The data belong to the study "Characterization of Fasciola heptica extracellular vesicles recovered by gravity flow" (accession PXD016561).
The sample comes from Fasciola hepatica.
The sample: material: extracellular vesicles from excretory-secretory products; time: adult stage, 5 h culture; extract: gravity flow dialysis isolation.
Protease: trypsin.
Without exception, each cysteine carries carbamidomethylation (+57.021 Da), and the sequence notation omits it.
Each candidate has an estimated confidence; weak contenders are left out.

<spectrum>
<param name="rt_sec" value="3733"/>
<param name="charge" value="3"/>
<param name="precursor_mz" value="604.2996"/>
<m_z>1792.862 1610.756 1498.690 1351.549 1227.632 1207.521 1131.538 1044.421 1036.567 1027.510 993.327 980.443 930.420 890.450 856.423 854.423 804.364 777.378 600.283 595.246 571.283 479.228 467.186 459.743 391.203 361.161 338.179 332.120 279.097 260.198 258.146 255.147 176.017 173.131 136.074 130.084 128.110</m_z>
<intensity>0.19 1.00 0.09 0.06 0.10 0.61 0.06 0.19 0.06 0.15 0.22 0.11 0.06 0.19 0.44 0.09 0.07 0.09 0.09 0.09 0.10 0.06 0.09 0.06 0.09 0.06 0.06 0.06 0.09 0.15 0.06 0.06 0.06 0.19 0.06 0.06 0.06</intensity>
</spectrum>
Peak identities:
mz,ion
260.198,y2 +LK
890.450,y8
1027.510,y9 +H
1227.632,y11 +TV
777.378,y13^2+ +YY
1610.756,y14 +G
856.423,y15^2+ +T
571.283,y15^3+
258.146,b3 +VTG
130.084,y1-17
173.131,a2
136.074,imm Y
Best hit: VTGYYTVHSGDEIELK (confidence 0.90)
Modified residues: none
Formula: C81H123N19O28
Calculated monoisotopic mass: 1809.8785 Da
Mass error: -0.8 ppm
Precursor neutral mass: 1809.877 Da
Stretches of unproven order: T6-V7, S9-E14, L15-K16